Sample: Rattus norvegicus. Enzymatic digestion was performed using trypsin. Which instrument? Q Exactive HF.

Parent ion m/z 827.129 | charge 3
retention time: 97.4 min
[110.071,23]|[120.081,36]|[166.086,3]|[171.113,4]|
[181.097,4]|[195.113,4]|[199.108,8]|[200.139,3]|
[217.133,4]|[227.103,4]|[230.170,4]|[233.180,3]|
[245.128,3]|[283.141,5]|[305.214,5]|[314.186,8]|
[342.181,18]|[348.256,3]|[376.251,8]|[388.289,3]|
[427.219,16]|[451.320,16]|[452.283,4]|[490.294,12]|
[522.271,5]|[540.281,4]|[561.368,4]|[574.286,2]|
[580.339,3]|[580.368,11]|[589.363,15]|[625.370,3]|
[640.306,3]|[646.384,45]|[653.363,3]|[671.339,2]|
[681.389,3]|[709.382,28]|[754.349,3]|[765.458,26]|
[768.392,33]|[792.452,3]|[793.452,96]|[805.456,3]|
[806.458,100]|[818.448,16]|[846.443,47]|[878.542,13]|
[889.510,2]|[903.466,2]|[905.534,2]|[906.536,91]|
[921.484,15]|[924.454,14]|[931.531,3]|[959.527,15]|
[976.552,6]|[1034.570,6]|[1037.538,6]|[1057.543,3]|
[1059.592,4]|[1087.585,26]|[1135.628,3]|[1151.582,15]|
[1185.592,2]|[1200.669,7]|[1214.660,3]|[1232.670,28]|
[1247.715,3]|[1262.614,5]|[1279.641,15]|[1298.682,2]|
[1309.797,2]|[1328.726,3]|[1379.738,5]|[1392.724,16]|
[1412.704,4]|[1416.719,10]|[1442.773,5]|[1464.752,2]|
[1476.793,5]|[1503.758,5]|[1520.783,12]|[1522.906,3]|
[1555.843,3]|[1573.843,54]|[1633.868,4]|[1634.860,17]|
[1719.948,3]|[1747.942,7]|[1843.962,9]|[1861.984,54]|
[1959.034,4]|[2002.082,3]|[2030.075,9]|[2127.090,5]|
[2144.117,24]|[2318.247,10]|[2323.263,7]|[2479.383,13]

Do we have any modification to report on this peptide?
Yes, this peptide has a TMTpro tag on the N-terminus and a TMTpro tag on K17.

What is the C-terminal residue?
Lysine, i.e. K.

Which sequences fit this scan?
#1 [+304.2071]-ANVGFLPPFPTLDPEEK[+304.2071] (0.99)

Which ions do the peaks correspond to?
  451.320 y(1)
  580.368 y(2)
  806.458 y(4)
  921.484 y(5)
  1034.570 y(6)
  1232.670 y(8)
  1379.738 y(9)
  1476.793 y(10)
  1573.843 y(11)
  376.251 b(1)
  490.294 b(2)
  589.363 b(3)
  646.384 b(4)
  793.452 b(5)
  906.536 b(6)
  1247.715 b(9)
  903.466 y(5)-H2O
  1214.660 y(8)-H2O
  1555.843 y(11)-H2O
  889.510 b(6)-NH3
  348.256 a(1)
  561.368 a(3)
  765.458 a(5)
  878.542 a(6)
  2479.383 p
  171.113 PT-CO internal
  181.097 PT-H2O internal
  195.113 PP internal
  199.108 PT internal
  217.133 PF-CO internal
  227.103 PE internal
  245.128 PF internal
  342.181 PPF internal
  427.219 PTLD internal
  540.281 PPFPT internal
  653.363 PPFPTL internal
  671.339 PFPTLD internal
  120.081 immonium F
  305.214 whole tag